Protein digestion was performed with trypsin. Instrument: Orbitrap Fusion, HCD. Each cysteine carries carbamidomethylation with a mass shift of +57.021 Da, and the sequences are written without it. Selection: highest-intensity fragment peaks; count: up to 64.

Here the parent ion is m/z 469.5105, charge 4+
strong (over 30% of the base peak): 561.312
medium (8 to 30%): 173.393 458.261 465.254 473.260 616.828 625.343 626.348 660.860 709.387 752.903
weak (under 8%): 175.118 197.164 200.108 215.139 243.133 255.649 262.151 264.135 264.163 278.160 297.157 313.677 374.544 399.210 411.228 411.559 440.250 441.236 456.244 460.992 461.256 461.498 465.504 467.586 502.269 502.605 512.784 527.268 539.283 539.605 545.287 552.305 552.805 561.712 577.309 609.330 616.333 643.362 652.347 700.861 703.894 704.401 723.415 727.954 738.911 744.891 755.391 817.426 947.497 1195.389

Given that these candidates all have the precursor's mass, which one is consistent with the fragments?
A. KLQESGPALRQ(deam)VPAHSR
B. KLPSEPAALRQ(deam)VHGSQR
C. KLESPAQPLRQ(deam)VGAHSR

C, i.e. KLESPAQPLRQ(deam)VGAHSR. Matches (b and y ions) = 9 for A, 6 for B and 23 for C.

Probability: 85%
Marked peaks:
mz,ion
175.12,y1+
200.11,y3++
215.14,internal-LE-CO
243.13,internal-LE
262.15,y2+
264.14,y5++
278.16,b5++
297.16,internal-PAQ
313.68,b6++
374.54,y10+++
399.21,y3+
440.25,b4-H2O+
441.24,b4-NH3+
456.24,y8++
458.26,b4+
465.25,precursor-NH3++++
465.50,precursor-NH3++++ isotope
473.26,y13+++
502.27,y14+++
502.61,y14+++ isotope
512.78,y9++
527.27,y5+
545.29,y15+++
552.81,y10-NH3++
561.31,y10++
609.33,b6-NH3+
616.83,b11-NH3++
625.34,b11++
626.35,b6+
652.35,y12-NH3++
660.86,y12++
709.39,y13++
738.91,b14++
752.90,y14++
817.43,y15++